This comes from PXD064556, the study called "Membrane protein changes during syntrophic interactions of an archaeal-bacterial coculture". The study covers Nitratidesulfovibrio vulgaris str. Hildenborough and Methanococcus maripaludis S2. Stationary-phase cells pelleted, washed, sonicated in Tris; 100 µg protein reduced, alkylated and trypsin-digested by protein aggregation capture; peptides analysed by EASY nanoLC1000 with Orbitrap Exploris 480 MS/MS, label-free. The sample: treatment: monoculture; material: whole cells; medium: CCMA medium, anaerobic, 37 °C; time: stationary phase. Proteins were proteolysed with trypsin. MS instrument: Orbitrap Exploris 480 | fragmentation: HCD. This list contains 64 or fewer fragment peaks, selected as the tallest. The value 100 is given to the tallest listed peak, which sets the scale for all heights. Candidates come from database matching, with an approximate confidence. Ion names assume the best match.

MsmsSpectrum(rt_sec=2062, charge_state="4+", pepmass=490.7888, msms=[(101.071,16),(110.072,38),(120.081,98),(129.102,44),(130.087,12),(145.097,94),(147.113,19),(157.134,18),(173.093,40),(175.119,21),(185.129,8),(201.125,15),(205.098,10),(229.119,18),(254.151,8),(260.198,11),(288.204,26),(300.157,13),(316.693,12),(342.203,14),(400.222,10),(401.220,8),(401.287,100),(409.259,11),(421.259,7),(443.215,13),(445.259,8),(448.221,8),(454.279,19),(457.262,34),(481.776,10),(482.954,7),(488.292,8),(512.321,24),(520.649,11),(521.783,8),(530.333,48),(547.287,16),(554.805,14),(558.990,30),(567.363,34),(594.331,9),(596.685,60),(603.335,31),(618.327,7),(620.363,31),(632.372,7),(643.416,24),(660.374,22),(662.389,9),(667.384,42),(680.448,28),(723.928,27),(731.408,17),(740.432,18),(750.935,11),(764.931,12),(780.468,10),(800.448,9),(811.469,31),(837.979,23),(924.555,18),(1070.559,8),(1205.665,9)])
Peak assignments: imm(H) at 110.072 | y1-H2O at 129.102 | y1-NH3 at 130.087 | a2 at 145.097 | y1 at 147.113 | int AL-CO at 157.134 | b2 at 173.093 | int AL at 185.129 | int LD-CO at 201.125 | int LD at 229.119 | y2 at 260.198 | int ALD at 300.157 | int LDI at 342.203 | y7²⁺ at 409.259 | int GHII at 421.259 | y12³⁺ at 445.259 | y4 at 454.279 | y13³⁺ at 482.954 | y9²⁺ at 488.292 | y14³⁺ at 520.649 | y15³⁺ at 558.990 | y5 at 567.363 | y11-H2O²⁺ at 594.331 | y16³⁺ at 596.685 | y11²⁺ at 603.335 | y17³⁺ at 620.363 | y12²⁺ at 667.384 | y6 at 680.448 | y13²⁺ at 723.928 | y14²⁺ at 780.468 | y15²⁺ at 837.979 | y11 at 1205.665
Possible peptides:
* TALDIIKTETGHIIGHIK: strong
* TALDIIKTETGHILGHIK: very weak
These differ only by I and L, which have the same mass.
Modifications: none
Mass error: +5.5 ppm
Share of listed intensity explained: 53%
Bonds covered: 14 of 17
Protein: Molybdenum cofactor biosynthesis protein (moaB, Q6LX67)
Residues: 144-161
Stretches of unproven order: T8-E9, T10-G11, G15-H16